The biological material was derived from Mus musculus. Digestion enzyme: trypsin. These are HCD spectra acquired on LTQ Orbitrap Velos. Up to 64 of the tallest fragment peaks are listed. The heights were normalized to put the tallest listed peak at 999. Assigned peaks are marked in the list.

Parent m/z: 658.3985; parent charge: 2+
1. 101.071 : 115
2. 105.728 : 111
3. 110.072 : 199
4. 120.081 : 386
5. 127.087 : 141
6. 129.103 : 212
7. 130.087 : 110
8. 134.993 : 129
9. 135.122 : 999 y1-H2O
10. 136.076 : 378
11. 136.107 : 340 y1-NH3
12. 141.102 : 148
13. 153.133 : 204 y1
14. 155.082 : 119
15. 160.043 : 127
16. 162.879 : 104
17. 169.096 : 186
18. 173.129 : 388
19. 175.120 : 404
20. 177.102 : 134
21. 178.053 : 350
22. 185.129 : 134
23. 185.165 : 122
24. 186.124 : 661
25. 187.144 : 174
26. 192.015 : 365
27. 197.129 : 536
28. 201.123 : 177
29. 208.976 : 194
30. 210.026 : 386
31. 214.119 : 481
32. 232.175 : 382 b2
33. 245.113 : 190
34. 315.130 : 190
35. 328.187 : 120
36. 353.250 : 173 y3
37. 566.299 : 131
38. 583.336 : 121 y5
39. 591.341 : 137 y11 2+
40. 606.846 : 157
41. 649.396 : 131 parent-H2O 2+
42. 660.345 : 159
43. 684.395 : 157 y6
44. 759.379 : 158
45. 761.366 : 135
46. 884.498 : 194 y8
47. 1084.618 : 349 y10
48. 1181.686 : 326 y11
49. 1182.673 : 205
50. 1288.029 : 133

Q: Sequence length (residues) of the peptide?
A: 12 residues in total.

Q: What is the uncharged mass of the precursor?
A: In daltons, 1314.782, from (m/z − 1.00728) × 2.

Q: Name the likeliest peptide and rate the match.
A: K(+6)PSISITTESLK(+6) (99%)

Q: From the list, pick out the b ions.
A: b2.